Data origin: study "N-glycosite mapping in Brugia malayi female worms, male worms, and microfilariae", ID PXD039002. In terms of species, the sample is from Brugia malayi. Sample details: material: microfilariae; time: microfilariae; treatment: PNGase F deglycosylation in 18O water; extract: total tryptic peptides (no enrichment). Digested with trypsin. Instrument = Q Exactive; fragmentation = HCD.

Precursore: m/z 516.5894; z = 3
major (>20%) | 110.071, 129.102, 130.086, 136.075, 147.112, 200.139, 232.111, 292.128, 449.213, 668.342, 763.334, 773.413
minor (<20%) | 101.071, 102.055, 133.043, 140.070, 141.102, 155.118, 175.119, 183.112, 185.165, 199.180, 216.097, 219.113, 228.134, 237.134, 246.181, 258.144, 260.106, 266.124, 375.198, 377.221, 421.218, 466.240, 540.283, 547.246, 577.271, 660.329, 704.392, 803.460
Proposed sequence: ETVHQEGVGAYMVK (0.90)
Chemical formula: C67H106N18O22S
Calculated mass: 1546.7450 Da
Bonds covered: 5 of 13
Peak identities: 147.112 is y1+, 246.181 is y2+, 377.221 is y3+, 540.283 is y4+, 668.342 is y6+, 129.102 is y1-H2O+, 130.086 is y1-NH3+, 449.213 is b4-H2O+, 577.271 is b5-H2O+, 763.334 is b7-H2O+, 102.055 is a1+, 228.134 is internal-VGA, 237.134 is internal-VH, 266.124 is internal-HQ, 292.128 is internal-GAY, 466.240 is internal-TVHQ, 101.071 is Imm-Q, 110.071 is Imm-H, 136.075 is Imm-Y